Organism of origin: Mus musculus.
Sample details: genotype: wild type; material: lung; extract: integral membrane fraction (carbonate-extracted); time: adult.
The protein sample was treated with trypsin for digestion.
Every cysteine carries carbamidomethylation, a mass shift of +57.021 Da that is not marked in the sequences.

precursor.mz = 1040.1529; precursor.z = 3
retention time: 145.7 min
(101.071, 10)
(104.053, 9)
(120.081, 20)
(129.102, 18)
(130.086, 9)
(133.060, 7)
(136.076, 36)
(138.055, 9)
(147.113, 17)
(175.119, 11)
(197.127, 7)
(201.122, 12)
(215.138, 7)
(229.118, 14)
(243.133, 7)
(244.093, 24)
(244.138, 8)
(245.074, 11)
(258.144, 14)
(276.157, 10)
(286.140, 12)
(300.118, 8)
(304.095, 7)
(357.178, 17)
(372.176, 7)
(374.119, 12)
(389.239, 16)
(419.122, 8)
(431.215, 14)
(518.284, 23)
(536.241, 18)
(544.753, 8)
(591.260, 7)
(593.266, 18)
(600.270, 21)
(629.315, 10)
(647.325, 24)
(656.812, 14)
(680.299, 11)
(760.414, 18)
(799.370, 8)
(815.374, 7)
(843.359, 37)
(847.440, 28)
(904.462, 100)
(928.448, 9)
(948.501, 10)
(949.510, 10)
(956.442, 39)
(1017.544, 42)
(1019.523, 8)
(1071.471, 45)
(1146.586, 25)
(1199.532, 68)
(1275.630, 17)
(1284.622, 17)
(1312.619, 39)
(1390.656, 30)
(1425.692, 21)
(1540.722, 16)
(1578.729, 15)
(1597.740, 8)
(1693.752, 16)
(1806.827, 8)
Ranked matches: {"SRYGESYLDQILN(deam)GMDEELGSLEELEK": "99%"}
PTMs: deamidation on N13 | Elemental formula: C133H208N32O52S | Monoisotopic mass: 3117.4336 Da | Precursor mass error: +1.0 ppm | Protein match: Ankyrin-1 (Ank1, Q02357) | Measured neutral mass: 3117.437 Da
Matched peaks: 904.462 -> y8, 1199.532 -> b10, 1071.471 -> b9, 1017.544 -> y9, 1312.619 -> b11, 956.442 -> b8, 843.359 -> b7, 136.076 -> Imm-Y, 1390.656 -> y12, 847.440 -> y7, 1146.586 -> y10, 647.325 -> y5, 244.093 -> internal-DQ, 518.284 -> y4, 600.270 -> b10^2, 1425.692 -> b12, 129.102 -> y1-18, 760.414 -> y6, 536.241 -> b9^2, 593.266 -> b5, 357.178 -> internal-LDQ, 1284.622 -> a11, 147.113 -> y1, 1275.630 -> y11, 1693.752 -> y15, 389.239 -> y3, 1540.722 -> b13, 1578.729 -> y14, 258.144 -> y2-18, 656.812 -> b11^2, 229.118 -> internal-LD, 286.140 -> internal-LN(deam)G, 374.119 -> internal-DEE, 201.122 -> internal-SL, 245.074 -> internal-DE, 680.299 -> b6, 276.157 -> y2, 101.071 -> Imm-Q, 629.315 -> y5-18, 130.086 -> y1-17, 104.053 -> Imm-M, 928.448 -> a8, 799.370 -> b14^2, 1806.827 -> y16, 1597.740 -> b14, 419.122 -> internal-N(deam)GMD, 244.138 -> b2, 591.260 -> b10-18^2, 215.138 -> internal-EL-28, 372.176 -> internal-EEL, 243.133 -> internal-EL, 304.095 -> internal-N(deam)GM